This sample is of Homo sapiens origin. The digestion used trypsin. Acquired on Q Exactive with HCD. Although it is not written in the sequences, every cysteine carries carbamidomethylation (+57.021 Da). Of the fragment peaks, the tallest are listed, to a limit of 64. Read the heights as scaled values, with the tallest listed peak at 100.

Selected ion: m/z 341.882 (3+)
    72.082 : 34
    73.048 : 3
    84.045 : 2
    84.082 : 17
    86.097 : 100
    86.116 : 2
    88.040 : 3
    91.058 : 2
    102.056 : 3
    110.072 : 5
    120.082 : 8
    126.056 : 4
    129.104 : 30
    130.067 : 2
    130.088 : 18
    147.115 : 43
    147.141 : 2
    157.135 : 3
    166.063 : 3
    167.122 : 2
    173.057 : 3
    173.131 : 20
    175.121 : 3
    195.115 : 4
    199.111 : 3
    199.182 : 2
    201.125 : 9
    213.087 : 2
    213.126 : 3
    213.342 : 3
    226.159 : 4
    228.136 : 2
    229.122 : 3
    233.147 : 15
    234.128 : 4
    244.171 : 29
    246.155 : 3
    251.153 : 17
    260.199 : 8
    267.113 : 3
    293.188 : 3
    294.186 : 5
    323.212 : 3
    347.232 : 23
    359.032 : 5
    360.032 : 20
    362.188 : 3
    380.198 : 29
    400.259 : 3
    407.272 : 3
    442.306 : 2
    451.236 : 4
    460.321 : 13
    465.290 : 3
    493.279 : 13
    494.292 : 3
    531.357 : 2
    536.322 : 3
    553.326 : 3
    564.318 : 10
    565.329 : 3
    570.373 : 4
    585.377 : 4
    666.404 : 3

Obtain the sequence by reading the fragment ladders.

The precursor m/z of 341.882 at charge 3+ translates to a neutral mass of 1022.624 Da.

y ladder as read from the C-terminus, with water plus a proton (19.018) as the base:
y1 147.115: +128.097 = K
y2 260.199: +113.084 = L/I
y3 347.232: +87.033 = S
y4 460.321: +113.089 = L/I
y5 531.357: +71.036 = A
Last y ion to whole peptide (MH+): 492.27 = a gap (residues unknown)

Reading the b ions from the N-terminus, with a proton (1.007) as the start:
b2 251.153: +250.146 = tentatively H + L/I, order unknown
b3 380.198: +129.045 = E
b4 493.279: +113.081 = L/I
b5 564.318: +71.039 = A

Together the steps give <gap 250.146>ELALSLK, with each open stretch written as its mass. L is written for L/I.

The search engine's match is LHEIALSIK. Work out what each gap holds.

250.146 Da is LH, whose residues add up to 250.143.
Whole peptide: calculated 1022.612 Da, measured 1022.624.

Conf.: near certain
Fragment assignments: 86.10 is imm(L/I), 147.12 is y1, 129.10 is y1-H2O, 380.20 is b3, 347.23 is y3, 173.13 is int. LS-CO, 130.09 is y1-NH3, 84.08 is imm(K-NH3), 251.15 is b2, 233.15 is b2-H2O, 460.32 is y4, 493.28 is b4, 564.32 is b5, 201.13 is int. LS, 260.20 is y2, 110.07 is imm(H), 451.24 is int. HEIA, 465.29 is a4, 536.32 is a5, 102.06 is imm(E), 267.11 is int. HE, 362.19 is b3-H2O, 531.36 is y5, 442.31 is y4-H2O, 84.05 is imm(E-H2O)